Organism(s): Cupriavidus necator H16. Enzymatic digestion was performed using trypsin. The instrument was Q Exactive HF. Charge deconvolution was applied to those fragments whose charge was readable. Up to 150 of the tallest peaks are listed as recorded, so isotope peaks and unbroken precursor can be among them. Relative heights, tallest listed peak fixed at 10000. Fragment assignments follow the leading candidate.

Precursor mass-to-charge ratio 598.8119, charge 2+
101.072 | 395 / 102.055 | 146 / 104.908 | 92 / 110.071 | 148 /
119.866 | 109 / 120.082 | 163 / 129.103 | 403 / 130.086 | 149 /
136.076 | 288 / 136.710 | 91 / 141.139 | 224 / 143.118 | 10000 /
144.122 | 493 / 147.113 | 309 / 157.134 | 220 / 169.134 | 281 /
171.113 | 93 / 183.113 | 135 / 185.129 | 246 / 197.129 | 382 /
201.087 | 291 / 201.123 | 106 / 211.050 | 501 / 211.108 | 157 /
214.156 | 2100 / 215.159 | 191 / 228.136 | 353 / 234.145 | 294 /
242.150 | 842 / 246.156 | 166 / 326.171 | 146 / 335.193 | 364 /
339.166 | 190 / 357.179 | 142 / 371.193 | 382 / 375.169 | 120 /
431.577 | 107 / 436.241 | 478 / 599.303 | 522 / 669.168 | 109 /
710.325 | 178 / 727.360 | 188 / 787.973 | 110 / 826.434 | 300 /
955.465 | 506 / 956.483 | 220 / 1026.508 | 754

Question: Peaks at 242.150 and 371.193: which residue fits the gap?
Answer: That is a gap of 129.043, so it matches glutamate (E) (residue mass 129.043).

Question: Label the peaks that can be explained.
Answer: 147.113 y1, 234.145 y2, 335.193 y3, 436.241 y4, 727.360 y6, 826.434 y7, 1026.508 y9, 171.113 b1, 242.150 b2, 371.193 b3, 129.103 y1-H2O, 130.086 y1-NH3, 143.118 a1, 214.156 a2, 201.087 internal AE, 228.136 internal VQ, 339.166 internal EVQ-H2O, 357.179 internal EVQ, 101.072 Q immonium, 102.055 E immonium, 136.076 Y immonium, 144.122 a1 iso1, 215.159 a2 iso1

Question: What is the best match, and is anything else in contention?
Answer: [+57.0215]-IAEVQYTTSK, good, 90%

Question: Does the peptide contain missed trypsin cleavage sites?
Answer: No missed cleavages.

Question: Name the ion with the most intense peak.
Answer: At m/z 143.118 the ion is a1, which denotes the first residue (I), charge 1+, minus CO.